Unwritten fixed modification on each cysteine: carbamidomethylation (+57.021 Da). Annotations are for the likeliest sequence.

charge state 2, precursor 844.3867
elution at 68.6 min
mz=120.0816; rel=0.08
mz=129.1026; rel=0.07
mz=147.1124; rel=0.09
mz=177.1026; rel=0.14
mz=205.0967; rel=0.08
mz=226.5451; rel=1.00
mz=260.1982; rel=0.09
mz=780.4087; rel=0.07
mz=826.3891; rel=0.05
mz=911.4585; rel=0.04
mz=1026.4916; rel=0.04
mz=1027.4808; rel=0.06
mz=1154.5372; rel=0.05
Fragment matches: 147.1124 = y1 | 260.1982 = y2 | 780.4087 = y6 | 911.4585 = y7 | 1026.4916 = y8 | 1154.5372 = y9 | 205.0967 = b2 | 129.1026 = y1-H2O | 177.1026 = a2 | 120.0816 = imm(F)
Interpretation: GFSGGQQDMYDEILK (confident)
Mods: none
Chemical formula: C73H110N18O26S
Calculated mass: 1686.7559 Da
Precursor error: +1.7 ppm
Bonds covered: 7 of 14
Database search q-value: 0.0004
Neutral mass: 1686.759 Da

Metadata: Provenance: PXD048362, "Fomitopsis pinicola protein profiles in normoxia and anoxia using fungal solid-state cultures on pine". The material is from Fomitopsis pinicola. Enzymatic digestion was performed using trypsin. Acquisition instrument: Orbitrap Exploris 480.